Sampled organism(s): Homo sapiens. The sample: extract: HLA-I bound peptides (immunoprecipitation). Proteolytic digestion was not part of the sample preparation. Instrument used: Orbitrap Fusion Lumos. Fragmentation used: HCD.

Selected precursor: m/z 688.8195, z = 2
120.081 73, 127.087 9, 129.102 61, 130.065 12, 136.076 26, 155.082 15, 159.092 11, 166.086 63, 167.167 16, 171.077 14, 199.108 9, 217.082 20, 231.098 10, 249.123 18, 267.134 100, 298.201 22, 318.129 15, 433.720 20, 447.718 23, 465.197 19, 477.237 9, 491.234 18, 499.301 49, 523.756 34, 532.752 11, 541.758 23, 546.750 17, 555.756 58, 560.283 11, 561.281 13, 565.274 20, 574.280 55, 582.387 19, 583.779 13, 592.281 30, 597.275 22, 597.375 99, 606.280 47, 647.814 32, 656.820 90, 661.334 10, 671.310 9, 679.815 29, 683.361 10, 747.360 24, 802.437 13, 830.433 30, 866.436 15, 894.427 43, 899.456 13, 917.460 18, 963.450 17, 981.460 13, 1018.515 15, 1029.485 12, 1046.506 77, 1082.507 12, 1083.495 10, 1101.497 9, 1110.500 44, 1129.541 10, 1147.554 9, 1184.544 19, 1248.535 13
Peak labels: y1 +F 166.086 | y2 +T 267.134 | y8 1101.497 | y9 +M[+15.9949] 1248.535 | b4 561.281 | b5 +W 747.360 | b6 +F 894.427 | b6++ 447.718 | b7 +S 981.460 | b7++ 491.234 | b8 +E 1110.500 | b8++ 555.756 | b9++ +T 606.280 | y2-H2O 249.123 | y4-H2O 465.197 | y8-H2O 1083.495 | y9-CH4SO 1184.544 | b5-CH4SO 683.361 | b6-CH4SO 830.433 | b7-CH4SO 917.460 | b7-H2O 963.450 | b8-CH4SO 1046.506 | b8-H2O++ 546.750 | b9-CH4SO 1147.554 | b9-H2O++ 597.275 | a6 866.436 | a8 1082.507 | precursor-CH4SO++ 656.820 | precursor-H2O++ 679.815 | int SE 217.082 | int ET 231.098 | int SET 318.129 | immonium F 120.081 | immonium W 159.092
ID: KM[+15.9949]REWFSETF
Confidence: very strong
Mods: oxidation on M2 | Bonds covered: 8 of 9 | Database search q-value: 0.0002 | Protein: Apolipoprotein C-I (APOC1, P02654) | Protein positions: 63-72 | Species: Homo sapiens | Measured neutral mass: 1375.624 Da